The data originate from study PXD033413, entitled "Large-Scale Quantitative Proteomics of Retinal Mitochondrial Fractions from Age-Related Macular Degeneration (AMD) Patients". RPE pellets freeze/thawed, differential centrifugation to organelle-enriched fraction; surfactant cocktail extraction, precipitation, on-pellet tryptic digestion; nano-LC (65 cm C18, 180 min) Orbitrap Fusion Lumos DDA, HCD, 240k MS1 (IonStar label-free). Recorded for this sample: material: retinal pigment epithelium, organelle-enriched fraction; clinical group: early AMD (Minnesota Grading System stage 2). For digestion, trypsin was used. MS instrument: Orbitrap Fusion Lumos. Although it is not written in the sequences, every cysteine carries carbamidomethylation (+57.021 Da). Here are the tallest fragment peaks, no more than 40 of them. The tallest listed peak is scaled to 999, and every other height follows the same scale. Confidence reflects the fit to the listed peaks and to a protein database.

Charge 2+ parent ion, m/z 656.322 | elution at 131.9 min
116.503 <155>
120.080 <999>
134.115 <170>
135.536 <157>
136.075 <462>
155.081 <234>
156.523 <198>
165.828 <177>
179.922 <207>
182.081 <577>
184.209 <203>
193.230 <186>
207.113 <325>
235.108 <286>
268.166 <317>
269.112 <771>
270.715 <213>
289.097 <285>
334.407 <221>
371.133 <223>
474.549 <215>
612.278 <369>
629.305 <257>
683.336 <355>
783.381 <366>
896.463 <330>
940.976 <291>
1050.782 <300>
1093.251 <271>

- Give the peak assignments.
  182.081 [y1], 269.112 [y2], 683.336 [y6], 629.305 [b5], 783.381 [b7], 896.463 [b8], 371.133 [b3-17], 612.278 [b5-17], 155.081 [int(PG)], 207.113 [int(FS-28)], 235.108 [int(FS)], 268.166 [int(LPG)], 289.097 [int(CQ)], 120.080 [imm(F)], 136.075 [imm(Y)]

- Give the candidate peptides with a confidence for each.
  QVCQLPGLFSY (confidence 99%)

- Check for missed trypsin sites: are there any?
  Missed cleavages: none.